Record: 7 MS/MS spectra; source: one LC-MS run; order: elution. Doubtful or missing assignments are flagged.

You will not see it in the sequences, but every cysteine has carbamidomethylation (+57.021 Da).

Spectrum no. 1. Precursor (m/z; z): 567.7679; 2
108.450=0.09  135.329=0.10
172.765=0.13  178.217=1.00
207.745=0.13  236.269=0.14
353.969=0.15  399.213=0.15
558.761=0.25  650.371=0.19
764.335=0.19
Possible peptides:
* QK[GG]SYDHSR	probable, 90%
Interpreted peaks: y3 399.213, y6 764.335, p-H2O^2 558.761

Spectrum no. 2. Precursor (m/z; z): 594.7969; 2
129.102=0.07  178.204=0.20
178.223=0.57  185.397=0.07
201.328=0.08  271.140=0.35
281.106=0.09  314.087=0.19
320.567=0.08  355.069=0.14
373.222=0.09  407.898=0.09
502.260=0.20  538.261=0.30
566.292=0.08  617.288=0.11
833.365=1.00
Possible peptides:
* LK[GG]SEDEPTR	secure, 99%
Interpreted peaks: y3 373.222, y4 502.260, y5 617.288, y7 833.365, y8^2 538.261

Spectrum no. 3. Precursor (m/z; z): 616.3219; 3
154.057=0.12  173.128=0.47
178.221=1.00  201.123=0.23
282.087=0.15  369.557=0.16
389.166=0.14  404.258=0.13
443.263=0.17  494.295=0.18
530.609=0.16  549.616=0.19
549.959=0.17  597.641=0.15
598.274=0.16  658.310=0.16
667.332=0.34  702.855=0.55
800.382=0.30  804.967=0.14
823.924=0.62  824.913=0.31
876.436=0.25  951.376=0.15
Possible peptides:
* SLK[GG]AGNASKDEIDSAVK	probable, 90%
Interpreted peaks: y4 404.258, y8 876.436, y13^2 667.332, y14^2 702.855, y15^2 823.924, y15^3 549.616, b2 201.123, b3 443.263, a2 173.128

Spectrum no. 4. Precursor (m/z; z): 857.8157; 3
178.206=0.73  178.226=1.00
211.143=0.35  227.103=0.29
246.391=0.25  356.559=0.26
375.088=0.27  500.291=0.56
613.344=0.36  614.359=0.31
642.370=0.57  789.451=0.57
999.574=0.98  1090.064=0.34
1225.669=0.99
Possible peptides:
* APIPQKQEILVEPEPLFGAPK[GG]R	uncertain, 60%
Interpreted peaks: y5 642.370, y8 999.574, y8^2 500.291, y10 1225.669, y10^2 613.344, int PI 211.143, int EP 227.103

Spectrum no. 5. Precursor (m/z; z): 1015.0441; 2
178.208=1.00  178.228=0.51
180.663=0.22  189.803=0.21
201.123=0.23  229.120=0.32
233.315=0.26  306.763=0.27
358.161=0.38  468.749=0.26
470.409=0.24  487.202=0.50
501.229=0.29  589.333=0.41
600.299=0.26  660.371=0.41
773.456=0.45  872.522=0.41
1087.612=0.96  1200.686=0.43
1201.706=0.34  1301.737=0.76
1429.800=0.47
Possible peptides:
* VEEEIQTLSQVLAAK[GG]EK	secure, 98%
Interpreted peaks: y4 589.333, y5 660.371, y6 773.456, y7 872.522, y9 1087.612, y10 1200.686, y11 1301.737, y12 1429.800, b2 229.120, b3 358.161, b4 487.202, b5 600.299, a2 201.123

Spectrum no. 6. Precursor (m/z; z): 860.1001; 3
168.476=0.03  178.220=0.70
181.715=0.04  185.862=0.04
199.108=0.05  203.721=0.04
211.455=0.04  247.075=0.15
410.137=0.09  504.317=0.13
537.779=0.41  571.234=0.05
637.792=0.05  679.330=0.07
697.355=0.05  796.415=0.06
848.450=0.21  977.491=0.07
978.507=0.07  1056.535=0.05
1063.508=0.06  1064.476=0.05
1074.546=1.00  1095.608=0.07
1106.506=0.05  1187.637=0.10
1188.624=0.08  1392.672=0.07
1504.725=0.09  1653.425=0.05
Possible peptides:
* MDYPK[GG]QTQVSVLPEGGETPLFK	probable, 90%
Interpreted peaks: y4 504.317, y8 848.450, y9 977.491, y10 1074.546, y10^2 537.779, y11 1187.637, b2 247.075, b3 410.137, b8 1106.506, b12 1504.725, y10-H2O 1056.535, b10-H2O^2 637.792, int TP 199.108, int PEGGET 571.234

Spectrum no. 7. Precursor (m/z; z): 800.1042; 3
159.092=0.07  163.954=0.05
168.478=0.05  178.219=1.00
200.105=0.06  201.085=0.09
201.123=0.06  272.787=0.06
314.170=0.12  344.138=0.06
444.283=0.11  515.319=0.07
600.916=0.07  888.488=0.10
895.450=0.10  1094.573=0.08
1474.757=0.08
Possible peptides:
* EALIAQISTNVEQLMK[GG]APSLK	probable, 90%
Interpreted peaks: y4 444.283, y5 515.319, y7 888.488, b2 201.085, b3 314.170

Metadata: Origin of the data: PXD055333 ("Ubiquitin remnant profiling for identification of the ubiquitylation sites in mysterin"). Sample organism: Homo sapiens. The study maps ubiquitylation sites in the ubiquitin ligase mysterin by ubiquitin remnant (K-ε-GG) profiling. HEK293T cells transiently expressed FLAG-tagged wild-type mysterin or its RING finger, RZ finger, ATPase, or combined mutants, or an empty mock control, each in duplicate. Sample details: strain: HEK293T; material: cells; genotype: mysterin wild type overexpression; extract: K-ε-GG ubiquitin remnant peptide enrichment. Digestion protease: trypsin. MS/MS on Orbitrap Fusion Lumos, fragmentation by HCD.